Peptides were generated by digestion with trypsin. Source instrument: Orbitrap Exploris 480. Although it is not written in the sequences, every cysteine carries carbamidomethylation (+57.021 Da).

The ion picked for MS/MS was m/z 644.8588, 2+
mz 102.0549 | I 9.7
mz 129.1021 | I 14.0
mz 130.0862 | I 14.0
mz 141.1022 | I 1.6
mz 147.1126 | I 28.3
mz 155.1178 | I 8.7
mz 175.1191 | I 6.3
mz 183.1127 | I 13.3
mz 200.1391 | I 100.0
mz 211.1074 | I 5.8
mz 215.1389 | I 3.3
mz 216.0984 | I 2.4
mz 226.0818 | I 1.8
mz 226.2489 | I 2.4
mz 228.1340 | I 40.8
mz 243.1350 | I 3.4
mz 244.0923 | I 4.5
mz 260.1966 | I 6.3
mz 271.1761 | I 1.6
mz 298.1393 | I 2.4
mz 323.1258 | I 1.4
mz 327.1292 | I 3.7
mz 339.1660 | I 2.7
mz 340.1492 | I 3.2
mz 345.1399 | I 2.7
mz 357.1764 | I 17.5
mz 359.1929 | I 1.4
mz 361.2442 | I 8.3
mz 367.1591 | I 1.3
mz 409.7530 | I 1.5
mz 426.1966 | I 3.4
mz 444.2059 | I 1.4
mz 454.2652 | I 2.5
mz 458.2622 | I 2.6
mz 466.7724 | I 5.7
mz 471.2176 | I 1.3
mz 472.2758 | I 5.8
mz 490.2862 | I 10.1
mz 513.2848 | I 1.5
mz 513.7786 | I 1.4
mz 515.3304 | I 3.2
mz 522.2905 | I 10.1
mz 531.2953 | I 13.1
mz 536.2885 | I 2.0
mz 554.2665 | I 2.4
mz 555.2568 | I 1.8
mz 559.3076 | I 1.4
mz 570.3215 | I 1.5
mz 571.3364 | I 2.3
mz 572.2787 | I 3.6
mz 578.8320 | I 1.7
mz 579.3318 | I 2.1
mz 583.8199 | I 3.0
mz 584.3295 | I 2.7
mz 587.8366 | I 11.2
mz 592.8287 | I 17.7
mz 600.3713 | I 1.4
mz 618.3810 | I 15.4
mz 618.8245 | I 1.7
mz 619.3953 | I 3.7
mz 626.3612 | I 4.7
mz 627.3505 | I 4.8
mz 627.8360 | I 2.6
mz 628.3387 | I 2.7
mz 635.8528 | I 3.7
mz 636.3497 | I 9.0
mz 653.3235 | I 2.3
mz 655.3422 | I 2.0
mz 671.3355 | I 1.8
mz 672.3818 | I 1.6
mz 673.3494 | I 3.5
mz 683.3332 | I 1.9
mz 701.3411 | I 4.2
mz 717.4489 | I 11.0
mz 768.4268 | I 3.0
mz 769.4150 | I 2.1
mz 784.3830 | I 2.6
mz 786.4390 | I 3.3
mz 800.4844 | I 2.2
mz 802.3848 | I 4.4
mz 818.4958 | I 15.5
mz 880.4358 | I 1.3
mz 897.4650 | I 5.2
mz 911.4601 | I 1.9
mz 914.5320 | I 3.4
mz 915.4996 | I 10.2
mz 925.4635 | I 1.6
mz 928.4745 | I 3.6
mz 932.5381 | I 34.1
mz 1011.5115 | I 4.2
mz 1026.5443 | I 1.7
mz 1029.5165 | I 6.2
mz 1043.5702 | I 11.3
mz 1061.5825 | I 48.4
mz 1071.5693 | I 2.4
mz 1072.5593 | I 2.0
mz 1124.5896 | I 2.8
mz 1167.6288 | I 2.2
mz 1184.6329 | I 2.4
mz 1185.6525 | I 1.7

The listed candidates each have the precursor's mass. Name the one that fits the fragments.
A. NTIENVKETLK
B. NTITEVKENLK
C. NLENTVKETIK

Select C (NLENTVKETIK). Looking at matched b and y ions, we get 12 for A, 6 for B and 19 for C.

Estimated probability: 99%
Identified fragments:
200.1391: a2
1061.5825: y9
228.1340: b2
932.5381: y8
147.1126: y1
357.1764: b3
818.4958: y7
618.3810: y5
129.1021: y1-H2O
130.0862: y1-NH3
531.2953: y9^2
1043.5702: y9-H2O
587.8366: y10^2
717.4489: y6
490.2862: y4
522.2905: y9-H2O^2
102.0549: immonium E
636.3497: p-NH3^2
361.2442: y3
260.1966: y2
1029.5165: b9
472.2758: y4-H2O
211.1074: b2-NH3
466.7724: y8^2
244.0923: internal EN
1011.5115: b9-H2O
635.8528: p-H2O^2
327.1292: internal ENT-H2O
928.4745: b8
243.1350: internal LE
914.5320: y8-H2O
215.1389: internal TI
340.1492: b3-NH3
1124.5896: b10-H2O
339.1660: b3-H2O
345.1399: internal ENT
458.2622: y8-NH3^2
216.0984: internal NT
653.3235: b6-H2O
800.4844: y7-H2O
579.3318: y10-H2O^2 iso1
226.0818: internal EN-H2O
671.3355: b6
578.8320: y10-H2O^2
409.7530: y7^2
444.2059: internal ENTV
359.1929: internal KET
600.3713: y5-H2O
471.2176: b4